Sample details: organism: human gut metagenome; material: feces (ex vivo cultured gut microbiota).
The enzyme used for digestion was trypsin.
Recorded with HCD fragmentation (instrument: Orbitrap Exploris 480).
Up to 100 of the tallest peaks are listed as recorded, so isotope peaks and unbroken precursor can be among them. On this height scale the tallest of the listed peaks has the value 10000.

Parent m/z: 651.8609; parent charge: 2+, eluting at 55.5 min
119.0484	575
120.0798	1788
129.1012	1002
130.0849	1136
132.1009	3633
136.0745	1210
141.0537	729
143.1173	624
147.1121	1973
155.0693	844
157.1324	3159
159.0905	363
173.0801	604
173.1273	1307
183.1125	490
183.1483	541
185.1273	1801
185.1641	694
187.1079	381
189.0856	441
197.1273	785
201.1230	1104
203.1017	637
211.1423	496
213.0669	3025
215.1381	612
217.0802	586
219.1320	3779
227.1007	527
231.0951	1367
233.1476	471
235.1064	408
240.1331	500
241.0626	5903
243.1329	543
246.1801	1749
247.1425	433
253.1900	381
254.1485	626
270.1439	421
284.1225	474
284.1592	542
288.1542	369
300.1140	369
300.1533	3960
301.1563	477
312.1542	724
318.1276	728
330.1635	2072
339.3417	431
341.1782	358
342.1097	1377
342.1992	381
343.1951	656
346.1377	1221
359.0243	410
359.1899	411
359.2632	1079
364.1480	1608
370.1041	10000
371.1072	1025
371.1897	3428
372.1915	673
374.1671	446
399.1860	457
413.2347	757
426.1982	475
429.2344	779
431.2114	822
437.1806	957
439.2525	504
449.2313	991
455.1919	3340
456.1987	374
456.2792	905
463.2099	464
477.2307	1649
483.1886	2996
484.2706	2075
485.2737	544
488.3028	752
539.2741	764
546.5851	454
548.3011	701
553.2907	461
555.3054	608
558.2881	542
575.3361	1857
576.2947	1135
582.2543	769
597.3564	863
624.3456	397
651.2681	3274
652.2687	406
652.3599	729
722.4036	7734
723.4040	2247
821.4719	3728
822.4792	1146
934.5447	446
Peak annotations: 132.1009 y1 +L | 219.1320 y2 +S | 185.1273 b2 +AL | 300.1533 b3 +D | 371.1897 b4 +A | 484.2706 b5 +I | 597.3564 b6 +I | 201.1230 y2-H2O | 330.1635 y3-H2O | 431.2114 y4-H2O | 157.1324 a2 | 343.1951 a4 | 456.2792 a5 | 270.1439 internal SVT-H2O | 288.1542 internal SVT | 318.1276 internal TES | 359.1899 internal ASVT | 413.2347 internal LDAI | 301.1563 b3 isotope | 372.1915 b4 isotope | 485.2737 b5 isotope
Proposed sequence: ALDAIIASVTESL
How sure: low
Next best: ALDALIASVTESL - low
Neutral mass: 1301.707 Da